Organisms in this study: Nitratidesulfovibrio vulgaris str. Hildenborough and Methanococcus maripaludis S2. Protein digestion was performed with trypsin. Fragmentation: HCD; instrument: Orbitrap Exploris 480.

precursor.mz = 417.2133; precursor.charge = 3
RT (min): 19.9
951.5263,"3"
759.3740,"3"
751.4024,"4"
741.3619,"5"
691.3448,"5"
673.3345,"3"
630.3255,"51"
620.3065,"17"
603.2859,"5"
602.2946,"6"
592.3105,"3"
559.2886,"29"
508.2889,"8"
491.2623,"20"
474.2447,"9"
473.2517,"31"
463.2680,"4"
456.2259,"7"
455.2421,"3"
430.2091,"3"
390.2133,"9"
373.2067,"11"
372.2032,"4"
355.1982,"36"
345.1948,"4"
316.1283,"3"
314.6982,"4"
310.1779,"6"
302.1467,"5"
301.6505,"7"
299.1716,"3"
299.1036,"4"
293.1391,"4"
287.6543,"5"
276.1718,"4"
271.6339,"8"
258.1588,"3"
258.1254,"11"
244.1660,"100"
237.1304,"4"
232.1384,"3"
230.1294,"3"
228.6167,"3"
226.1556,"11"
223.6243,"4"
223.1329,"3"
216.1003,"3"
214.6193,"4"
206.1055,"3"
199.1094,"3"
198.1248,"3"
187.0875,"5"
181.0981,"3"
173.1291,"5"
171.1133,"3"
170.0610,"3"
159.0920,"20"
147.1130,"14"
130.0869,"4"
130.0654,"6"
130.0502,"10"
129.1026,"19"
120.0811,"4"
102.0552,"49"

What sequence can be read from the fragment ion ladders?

The precursor, m/z 417.2133 with charge state 3+, has neutral mass 1248.618 Da.

y ladder from the C-terminus, baseline water + proton = 19.018:
y1 147.1130: +128.0952 = K
y2 244.1660: +97.0530 = P
y3 373.2067: +129.0407 = E
y4 559.2886: +186.0819 = W
y5 630.3255: +71.0369 = A
y6 759.3740: +129.0485 = E
What is left from the last y ion to MH+: 490.25 = an unresolved gap

From the N-terminus, the b series, with one proton (1.007) as its origin:
b2 276.1718: +275.1645 = tentatively F + K, order unknown
b3 390.2133: +114.0415 = N
b4 491.2623: +101.0490 = T
b5 620.3065: +129.0442 = E
b6 691.3448: +71.0383 = A

Putting the steps together: {275.1645}NTEAWEPK. This is not a full sequence.

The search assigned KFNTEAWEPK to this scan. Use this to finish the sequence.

275.1645: KF, 275.163 by calculation
The peptide's calculated mass is 1248.614 Da.

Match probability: 99%
Interpreted peaks:
244.1660	y2
630.3255	y5
102.0552	immonium E
355.1982	y3-H2O
473.2517	b4-H2O
559.2886	y4
491.2623	b4
159.0920	immonium W
129.1026	y1-H2O
620.3065	b5
147.1130	y1
373.2067	y3
258.1254	int AW
226.1556	y2-H2O
390.2133	b3
271.6339	y4-NH3²⁺
301.6505	b5-H2O²⁺
602.2946	b5-H2O
741.3619	y6-H2O
603.2859	b5-NH3
302.1467	b5-NH3²⁺
691.3448	b6
463.2680	a4
276.1718	b2
120.0811	immonium F
372.2032	b3-H2O
237.1304	b4-H2O²⁺
130.0869	y1-NH3
430.2091	b7-H2O²⁺
230.1294	int AW-CO
759.3740	y6
316.1283	int WE
216.1003	int NT
673.3345	b6-H2O
592.3105	a5
258.1588	b2-H2O